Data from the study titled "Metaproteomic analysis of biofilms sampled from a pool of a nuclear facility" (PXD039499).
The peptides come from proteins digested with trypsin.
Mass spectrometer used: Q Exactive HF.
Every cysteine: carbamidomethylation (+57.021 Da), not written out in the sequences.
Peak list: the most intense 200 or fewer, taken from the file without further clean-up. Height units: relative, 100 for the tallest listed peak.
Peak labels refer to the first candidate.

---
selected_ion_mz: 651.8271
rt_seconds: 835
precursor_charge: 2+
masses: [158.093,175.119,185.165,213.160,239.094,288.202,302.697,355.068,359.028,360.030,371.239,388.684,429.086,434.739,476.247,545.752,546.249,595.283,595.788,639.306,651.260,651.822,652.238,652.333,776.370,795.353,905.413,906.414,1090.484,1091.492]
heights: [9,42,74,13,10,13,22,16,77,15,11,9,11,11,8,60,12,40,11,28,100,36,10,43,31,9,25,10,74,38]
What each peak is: 158.093 (y1-NH3), 175.119 (y1), 185.165 (a2), 213.160 (b2), 388.684 (y6++), 476.247 (y4), 545.752 (y9++), 546.249 (y9++ isotope), 595.283 (y10++), 595.788 (y10++ isotope), 639.306 (y5), 651.822 (parent++), 776.370 (y6), 905.413 (y7), 906.414 (y7 isotope), 1090.484 (y9), 1091.492 (y9 isotope)
Top hit: IVGQEHYETAR
Conf.: confident, 99%
Elemental formula: C56H87N17O19; Error: +2.5 ppm; Bond coverage: 7 of 10; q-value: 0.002; Order not fixed by the main ion series: G3-Q4, E8-A10